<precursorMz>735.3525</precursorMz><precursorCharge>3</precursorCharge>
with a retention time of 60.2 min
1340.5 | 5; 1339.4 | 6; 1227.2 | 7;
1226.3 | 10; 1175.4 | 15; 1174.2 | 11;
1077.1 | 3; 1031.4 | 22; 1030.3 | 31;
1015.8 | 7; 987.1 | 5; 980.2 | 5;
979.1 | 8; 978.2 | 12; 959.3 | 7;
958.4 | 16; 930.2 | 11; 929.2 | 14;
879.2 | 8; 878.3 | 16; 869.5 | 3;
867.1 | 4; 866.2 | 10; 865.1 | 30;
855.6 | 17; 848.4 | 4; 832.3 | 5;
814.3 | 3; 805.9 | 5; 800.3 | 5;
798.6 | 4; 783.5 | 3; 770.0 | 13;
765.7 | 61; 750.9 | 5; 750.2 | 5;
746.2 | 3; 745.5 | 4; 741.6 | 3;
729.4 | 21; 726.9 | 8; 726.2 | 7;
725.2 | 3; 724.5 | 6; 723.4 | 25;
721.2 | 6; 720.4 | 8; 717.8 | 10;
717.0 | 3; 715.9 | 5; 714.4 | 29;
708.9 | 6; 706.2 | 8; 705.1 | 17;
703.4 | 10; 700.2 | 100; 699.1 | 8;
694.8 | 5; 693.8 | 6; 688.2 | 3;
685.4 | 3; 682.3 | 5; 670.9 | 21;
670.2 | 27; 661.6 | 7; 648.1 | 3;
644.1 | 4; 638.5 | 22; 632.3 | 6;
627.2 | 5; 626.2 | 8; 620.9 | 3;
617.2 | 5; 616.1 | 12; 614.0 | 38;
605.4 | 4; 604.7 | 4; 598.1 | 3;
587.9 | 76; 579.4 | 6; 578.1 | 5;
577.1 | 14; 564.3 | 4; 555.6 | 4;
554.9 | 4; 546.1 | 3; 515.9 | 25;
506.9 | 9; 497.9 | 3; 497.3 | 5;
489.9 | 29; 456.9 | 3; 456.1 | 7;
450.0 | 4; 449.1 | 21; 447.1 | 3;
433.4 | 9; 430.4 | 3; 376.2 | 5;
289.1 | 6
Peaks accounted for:
449.1 y(4)
577.1 y(5) +Q
705.1 y(6) +Q
865.1 y(7) +C(cam)
978.2 y(8) +L
489.9 y(8)²⁺
1174.2 y(10) +PV
638.5 y(11)²⁺ +T
746.2 y(13)²⁺ +SE
616.1 b(3) +(tmt)-AEW
800.3 b(5) +PS
929.2 b(6) +E
1030.3 b(7) +T
515.9 b(7)²⁺
1226.3 b(9) +PV
614.0 b(9)²⁺
1339.4 b(10) +L
670.2 b(10)²⁺
878.3 b(13)²⁺ +C(cam)QQ
958.4 b(14)²⁺ +C(cam)
598.1 b(3)-H2O
587.9 y(10)²⁺ or a(3)
729.4 parent-H2O³⁺
450.0 y(4) 13C
578.1 y(5) 13C
617.2 b(3) 13C
706.2 y(6) 13C
866.2 y(7) 13C
979.1 y(8) 13C
1031.4 b(7) 13C
1227.2 b(9) 13C
1340.5 b(10) 13C
Proposed peptide: (tmt)-AEWPSETPVLC(cam)QQC(cam)GGR
Reliability: 99%
Formula: C90[13C]4H147N26[15N]O30S2 | Calculated mass: 2203.0353 Da | Error: +0.2 ppm | Matched intensity: 47% | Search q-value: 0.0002 | Protein match: (E3-independent) E2 ubiquitin-conjugating enzyme UBE2O (Ube2o, Q6ZPJ3) | Residues: 897-913 | Species: Mus musculus | Measured neutral mass: 2203.036 Da | Residues whose order the peaks leave open: A1-W3, P8-V9, G15-R17

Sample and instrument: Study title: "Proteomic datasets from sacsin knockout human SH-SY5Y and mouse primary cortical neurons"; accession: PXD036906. Sample origin: Mus musculus. Proteolysis: trypsin. Method used for fragmentation: CID. Low-resolution MS/MS; allow 0.5 m/z on fragment masses.